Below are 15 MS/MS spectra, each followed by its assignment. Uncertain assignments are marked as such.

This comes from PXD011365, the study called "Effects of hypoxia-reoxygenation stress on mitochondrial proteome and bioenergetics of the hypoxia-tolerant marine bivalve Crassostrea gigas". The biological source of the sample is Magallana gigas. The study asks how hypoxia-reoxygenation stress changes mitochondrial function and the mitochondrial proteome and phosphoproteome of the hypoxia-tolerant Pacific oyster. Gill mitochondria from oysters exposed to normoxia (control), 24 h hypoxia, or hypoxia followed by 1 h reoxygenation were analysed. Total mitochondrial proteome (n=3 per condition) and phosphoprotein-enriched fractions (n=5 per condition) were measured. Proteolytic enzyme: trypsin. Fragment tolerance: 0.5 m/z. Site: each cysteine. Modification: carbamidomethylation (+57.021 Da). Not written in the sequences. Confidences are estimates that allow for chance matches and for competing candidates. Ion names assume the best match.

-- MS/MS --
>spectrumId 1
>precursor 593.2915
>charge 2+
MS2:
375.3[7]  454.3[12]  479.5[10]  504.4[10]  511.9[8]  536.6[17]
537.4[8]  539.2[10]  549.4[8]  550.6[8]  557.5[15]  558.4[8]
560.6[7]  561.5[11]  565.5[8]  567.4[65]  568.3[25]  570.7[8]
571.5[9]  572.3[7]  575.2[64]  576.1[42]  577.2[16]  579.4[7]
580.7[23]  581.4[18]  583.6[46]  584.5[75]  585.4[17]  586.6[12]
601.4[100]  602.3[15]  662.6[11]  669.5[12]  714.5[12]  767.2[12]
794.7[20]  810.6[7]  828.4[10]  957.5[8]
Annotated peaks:
375.3  y3
504.4  y4
601.4  y5
714.5  y6
828.4  y7
957.5  y8
479.5  y8++
810.6  y7-H2O
454.3  b4-H2O
567.4  b5-H2O
584.5  prec-H2O++
602.3  y5 13C
Peptide call: EVENLPEAER, probability 0.99

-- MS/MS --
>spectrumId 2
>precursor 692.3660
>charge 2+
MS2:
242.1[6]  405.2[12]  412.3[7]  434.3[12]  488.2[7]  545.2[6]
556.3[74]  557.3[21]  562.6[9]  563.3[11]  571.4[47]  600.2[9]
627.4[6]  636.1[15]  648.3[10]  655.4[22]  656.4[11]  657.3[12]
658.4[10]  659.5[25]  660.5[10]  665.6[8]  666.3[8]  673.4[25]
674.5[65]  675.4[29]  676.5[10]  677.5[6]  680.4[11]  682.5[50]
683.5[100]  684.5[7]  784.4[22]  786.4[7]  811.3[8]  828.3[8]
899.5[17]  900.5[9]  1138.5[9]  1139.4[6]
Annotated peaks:
556.3  y5
655.4  y6
784.4  y7
899.5  y8
571.4  y10++
636.1  y11++
600.2  b5
828.3  b7
811.3  b7-NH3
683.5  prec-H2O++
557.3  y5 13C
656.4  y6 13C
900.5  y8 13C
Peptide call: IENQDEVPGVKR, probability 0.99

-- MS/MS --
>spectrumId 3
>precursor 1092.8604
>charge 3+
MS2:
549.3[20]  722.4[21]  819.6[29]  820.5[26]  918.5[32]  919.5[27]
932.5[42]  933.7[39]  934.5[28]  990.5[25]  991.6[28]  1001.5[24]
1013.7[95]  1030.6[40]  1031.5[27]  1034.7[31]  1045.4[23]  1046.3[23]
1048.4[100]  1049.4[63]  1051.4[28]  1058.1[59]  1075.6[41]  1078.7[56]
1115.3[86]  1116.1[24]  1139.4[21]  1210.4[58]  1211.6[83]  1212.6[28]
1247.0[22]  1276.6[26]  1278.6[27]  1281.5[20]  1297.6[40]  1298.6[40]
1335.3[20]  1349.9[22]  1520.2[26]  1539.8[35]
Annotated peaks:
722.4  y6
1210.4  y10
1297.6  y11
1539.8  y13
1115.3  y20++
1048.4  b10
990.5  b19++
1139.4  b22++
1278.6  b24++
1049.4  b10 13C
1298.6  y11 13C
Peptide call: SDGSFVVNELPSGSYVVEISNPNYIFESAR, probability 0.60

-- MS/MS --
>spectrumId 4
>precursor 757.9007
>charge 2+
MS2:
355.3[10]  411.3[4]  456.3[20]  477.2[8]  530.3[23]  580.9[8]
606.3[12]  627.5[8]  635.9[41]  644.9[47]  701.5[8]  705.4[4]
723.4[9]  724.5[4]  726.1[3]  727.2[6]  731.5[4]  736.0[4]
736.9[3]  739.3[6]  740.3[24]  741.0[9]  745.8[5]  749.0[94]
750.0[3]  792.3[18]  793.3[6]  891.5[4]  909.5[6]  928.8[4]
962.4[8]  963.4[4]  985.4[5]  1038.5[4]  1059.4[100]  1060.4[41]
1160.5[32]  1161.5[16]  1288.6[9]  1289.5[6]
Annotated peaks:
477.2  y4
606.3  y5
792.3  y6
962.4  y8
1059.4  y9
530.3  y9++
1160.5  y10
580.9  y10++
1288.6  y11
644.9  y11++
701.5  y12++
355.3  b3
456.3  b4
723.4  b7
909.5  b8
1038.5  b9
635.9  y11-H2O++
705.4  b7-H2O
891.5  b8-H2O
749.0  prec-H2O++
724.5  b7 13C
793.3  y6 13C
963.4  y8 13C
1060.4  y9 13C
1161.5  y10 13C
1289.5  y11 13C
Peptide call: IIQTPGLWETSNR, probability 0.99

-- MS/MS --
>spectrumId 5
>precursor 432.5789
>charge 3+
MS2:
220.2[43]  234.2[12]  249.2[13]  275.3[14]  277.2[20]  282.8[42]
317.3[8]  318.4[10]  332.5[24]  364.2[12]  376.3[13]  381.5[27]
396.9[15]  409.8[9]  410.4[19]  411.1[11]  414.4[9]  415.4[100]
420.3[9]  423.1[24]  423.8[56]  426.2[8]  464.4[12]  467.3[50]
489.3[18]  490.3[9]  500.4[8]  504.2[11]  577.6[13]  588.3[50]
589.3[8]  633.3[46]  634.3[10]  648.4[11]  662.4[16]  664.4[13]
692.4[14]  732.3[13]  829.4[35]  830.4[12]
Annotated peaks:
504.2  y4
633.3  y5
317.3  y5++
732.3  y6
829.4  y7
415.4  y7++
467.3  b4
234.2  b4++
282.8  b5++
332.5  b6++
396.9  b7++
634.3  y5 13C
830.4  y7 13C
Peptide call: KQPIPVEDLEK, probability 0.90

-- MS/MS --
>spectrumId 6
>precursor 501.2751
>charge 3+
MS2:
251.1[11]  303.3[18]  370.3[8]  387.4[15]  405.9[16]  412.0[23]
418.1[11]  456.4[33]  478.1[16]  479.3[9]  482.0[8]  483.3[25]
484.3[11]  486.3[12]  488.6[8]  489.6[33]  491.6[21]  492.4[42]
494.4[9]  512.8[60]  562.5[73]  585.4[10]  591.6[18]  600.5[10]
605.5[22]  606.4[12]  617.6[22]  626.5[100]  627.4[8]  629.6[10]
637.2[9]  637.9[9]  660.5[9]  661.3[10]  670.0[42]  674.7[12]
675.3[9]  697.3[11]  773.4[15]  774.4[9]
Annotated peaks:
370.3  y6++
405.9  y7++
456.4  y8++
512.8  y9++
562.5  y10++
626.5  y11++
418.1  y11+++
670.0  y12++
251.1  b2
478.1  b4
Peptide call: YSQVLTAVQHTVR, probability 0.99

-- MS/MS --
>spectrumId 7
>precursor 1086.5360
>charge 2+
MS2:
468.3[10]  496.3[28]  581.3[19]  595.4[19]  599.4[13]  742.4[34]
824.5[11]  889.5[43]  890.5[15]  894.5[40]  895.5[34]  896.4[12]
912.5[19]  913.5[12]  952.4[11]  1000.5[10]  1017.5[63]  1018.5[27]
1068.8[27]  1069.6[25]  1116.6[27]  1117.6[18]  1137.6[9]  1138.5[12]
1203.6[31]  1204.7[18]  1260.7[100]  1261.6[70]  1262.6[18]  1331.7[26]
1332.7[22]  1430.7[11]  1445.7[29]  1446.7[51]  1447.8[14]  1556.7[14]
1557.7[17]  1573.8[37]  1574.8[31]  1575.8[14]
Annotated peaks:
496.3  y4
595.4  y5
742.4  y6
889.5  y7
1017.5  y8
1116.6  y9
1203.6  y10
1260.7  y11
1331.7  y12
1445.7  y13
1573.8  y14
599.4  b5
912.5  b8
1430.7  b13
1000.5  y8-NH3
1556.7  y14-NH3
468.3  b4-H2O
581.3  b5-H2O
824.5  b7-NH3
894.5  b8-H2O
952.4  b9-NH3
1137.6  b11-H2O
1138.5  b11-NH3
890.5  y7 13C
913.5  b8 13C
1018.5  y8 13C
1117.6  y9 13C
1204.7  y10 13C
1261.6  y11 13C
1332.7  y12 13C
1574.8  y14 13C
Peptide call: ELDQIQNAGSVQFFVDYAK, probability 0.99

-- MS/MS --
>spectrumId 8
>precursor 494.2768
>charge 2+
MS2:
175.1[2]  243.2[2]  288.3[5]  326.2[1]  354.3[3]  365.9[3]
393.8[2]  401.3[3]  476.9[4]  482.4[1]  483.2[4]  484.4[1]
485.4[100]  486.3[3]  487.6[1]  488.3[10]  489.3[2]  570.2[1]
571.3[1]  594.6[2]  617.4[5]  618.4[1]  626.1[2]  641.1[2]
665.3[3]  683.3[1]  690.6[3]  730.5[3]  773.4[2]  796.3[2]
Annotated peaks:
288.3  y2
401.3  y3
488.3  y4
617.4  y5
730.5  y6
365.9  y6++
354.3  b3-NH3
483.2  b4-NH3
485.4  prec-H2O++
484.4  b4-NH3 13C
489.3  y4 13C
618.4  y5 13C
Peptide call: QELESILR, probability 0.99

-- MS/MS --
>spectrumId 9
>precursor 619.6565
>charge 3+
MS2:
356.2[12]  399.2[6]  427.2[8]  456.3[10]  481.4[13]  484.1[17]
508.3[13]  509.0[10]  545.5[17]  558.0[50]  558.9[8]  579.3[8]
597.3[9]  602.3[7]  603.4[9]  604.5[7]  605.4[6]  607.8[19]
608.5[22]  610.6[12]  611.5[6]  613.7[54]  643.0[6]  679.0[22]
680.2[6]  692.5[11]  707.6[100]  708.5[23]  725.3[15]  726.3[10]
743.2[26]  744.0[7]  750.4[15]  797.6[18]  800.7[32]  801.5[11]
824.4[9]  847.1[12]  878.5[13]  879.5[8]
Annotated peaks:
456.3  y4
603.4  y5
750.4  y6
878.5  y7
508.3  y8++
558.0  y9++
679.0  y11++
707.6  y12++
800.7  y14++
356.2  b3-NH3
427.2  b4-NH3
484.1  b5-NH3
597.3  b6-NH3
725.3  b7-H2O
824.4  b8-H2O
481.4  b9-H2O++
545.5  b10-H2O++
692.5  b12-H2O++
847.1  b15-H2O++
743.2  y13++ or b7
613.7  prec-H2O+++
879.5  y7 13C
Peptide call: QEDAGLEVHQFFPLVK, probability 0.99

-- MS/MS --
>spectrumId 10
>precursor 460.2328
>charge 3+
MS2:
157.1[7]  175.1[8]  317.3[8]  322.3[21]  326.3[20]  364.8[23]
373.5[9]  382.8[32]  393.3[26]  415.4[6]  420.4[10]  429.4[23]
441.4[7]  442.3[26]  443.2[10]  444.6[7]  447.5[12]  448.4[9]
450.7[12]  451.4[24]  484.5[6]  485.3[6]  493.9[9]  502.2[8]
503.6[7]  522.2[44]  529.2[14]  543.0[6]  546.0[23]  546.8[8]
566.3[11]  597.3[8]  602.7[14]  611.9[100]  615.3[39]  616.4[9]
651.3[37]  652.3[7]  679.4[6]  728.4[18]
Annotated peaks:
175.1  y1
322.3  y2
393.3  y3
522.2  y4
651.3  y5
326.3  y5++
382.8  y6++
503.6  y8++
611.9  y10++
502.2  b5
615.3  b6
728.4  b7
364.8  b7++
429.4  b8++
493.9  b9++
529.2  b10++
597.3  b6-H2O
420.4  b8-H2O++
602.7  b11++ or y10-H2O++
616.4  b6 13C
Peptide call: GVSEEILEEAFR, probability 0.99

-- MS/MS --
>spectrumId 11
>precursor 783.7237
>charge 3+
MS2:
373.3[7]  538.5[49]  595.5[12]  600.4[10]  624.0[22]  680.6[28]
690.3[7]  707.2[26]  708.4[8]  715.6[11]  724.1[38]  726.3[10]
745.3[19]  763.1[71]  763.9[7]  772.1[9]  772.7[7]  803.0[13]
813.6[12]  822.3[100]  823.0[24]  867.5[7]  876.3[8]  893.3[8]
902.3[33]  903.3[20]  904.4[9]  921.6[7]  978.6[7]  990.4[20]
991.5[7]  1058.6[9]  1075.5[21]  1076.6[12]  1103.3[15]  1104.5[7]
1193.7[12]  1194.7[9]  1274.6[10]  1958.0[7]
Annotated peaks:
921.6  y9
978.6  y10
538.5  y11++
595.5  y12++
624.0  y13++
680.6  y14++
724.1  y15++
822.3  y17++
902.3  y18++
707.2  b6
990.4  b9
1274.6  b12
763.1  b15++
1058.6  b21++
690.3  b6-NH3
1075.5  y11 or a10
708.4  b6 13C
991.5  b9 13C
Peptide call: VDFNACPVSIGNPGPSFLSGVSK, probability 0.90

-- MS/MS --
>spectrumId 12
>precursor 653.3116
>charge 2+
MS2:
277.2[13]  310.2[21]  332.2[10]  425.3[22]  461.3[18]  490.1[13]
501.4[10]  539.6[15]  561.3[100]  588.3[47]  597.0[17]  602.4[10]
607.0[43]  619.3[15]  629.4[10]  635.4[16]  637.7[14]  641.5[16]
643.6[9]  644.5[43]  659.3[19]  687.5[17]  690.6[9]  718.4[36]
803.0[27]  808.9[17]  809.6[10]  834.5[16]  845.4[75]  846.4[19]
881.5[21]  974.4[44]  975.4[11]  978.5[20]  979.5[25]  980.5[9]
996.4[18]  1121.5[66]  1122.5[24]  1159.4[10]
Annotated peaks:
310.2  y2
425.3  y3
588.3  y4
659.3  y5
845.4  y6
974.4  y7
1121.5  y8
561.3  y8++
332.2  b3
461.3  b4
718.4  b6
881.5  b7
996.4  b8
1159.4  b9
629.4  b5-H2O
978.5  b8-H2O
644.5  prec-H2O++
846.4  y6 13C
975.4  y7 13C
1122.5  y8 13C
Peptide call: ALFEWAYDYK, probability 0.99

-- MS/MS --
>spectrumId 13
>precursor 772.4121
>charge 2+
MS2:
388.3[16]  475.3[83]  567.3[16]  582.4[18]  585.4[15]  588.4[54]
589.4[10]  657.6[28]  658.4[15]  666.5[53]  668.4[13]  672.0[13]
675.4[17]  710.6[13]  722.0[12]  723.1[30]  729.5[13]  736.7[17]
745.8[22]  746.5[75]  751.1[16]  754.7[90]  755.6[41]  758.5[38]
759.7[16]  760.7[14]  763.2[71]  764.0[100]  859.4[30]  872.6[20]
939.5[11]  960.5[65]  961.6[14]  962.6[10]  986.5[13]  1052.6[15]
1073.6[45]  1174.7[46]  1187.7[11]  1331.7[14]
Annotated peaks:
388.3  y3
475.3  y4
588.4  y5
758.5  y7
872.6  y8
986.5  y9
1073.6  y10
1187.7  y11
1331.7  y13
666.5  y13++
723.1  y14++
585.4  y11-H2O++
657.6  y13-H2O++
939.5  b10-NH3
1052.6  b11-NH3
763.2  prec-H2O++
589.4  y5 13C
759.7  y7 13C
Peptide call: VLGSNSNNGLLSNVR, probability 0.99

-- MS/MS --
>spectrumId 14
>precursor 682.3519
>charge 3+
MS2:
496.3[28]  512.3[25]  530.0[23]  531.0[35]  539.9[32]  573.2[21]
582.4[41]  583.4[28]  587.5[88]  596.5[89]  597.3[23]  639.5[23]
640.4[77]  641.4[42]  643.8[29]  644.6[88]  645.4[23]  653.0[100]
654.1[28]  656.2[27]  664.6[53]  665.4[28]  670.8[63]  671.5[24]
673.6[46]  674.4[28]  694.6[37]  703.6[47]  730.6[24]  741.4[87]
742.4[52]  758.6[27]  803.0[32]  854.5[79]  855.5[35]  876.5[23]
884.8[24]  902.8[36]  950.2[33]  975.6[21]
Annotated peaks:
512.3  y4
640.4  y6
741.4  y7
854.5  y8
496.3  b10++
539.9  b11++
596.5  b12++
653.0  b13++
703.6  b14++
803.0  b17++
950.2  b19++
758.6  b16-H2O++
876.5  b9 or b18++
641.4  y6 13C
742.4  y7 13C
855.5  y8 13C
Peptide call: IGPQHQAGSDSLLTGAAFFK, probability 0.99

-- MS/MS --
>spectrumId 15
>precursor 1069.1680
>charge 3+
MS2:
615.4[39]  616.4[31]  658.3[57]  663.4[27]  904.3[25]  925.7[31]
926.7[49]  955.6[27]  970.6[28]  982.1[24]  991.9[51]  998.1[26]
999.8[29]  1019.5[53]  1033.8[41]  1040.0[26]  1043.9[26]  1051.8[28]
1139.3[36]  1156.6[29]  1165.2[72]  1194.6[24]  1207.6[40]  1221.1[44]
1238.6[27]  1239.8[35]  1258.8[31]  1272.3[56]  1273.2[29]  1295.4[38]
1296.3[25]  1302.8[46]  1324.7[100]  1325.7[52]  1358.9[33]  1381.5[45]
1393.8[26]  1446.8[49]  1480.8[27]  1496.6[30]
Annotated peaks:
663.4  y5
904.3  y7
1019.5  y8
1207.6  y10
925.7  y15++
982.1  y16++
1139.3  y19++
1324.7  y22++
1381.5  y23++
1446.8  y24++
1496.6  y25++
998.1  y25+++
999.8  b17++
1272.3  b22++
Peptide call: TIVMLDQQGEQLDRIEEGMDQINQDMR, probability 0.90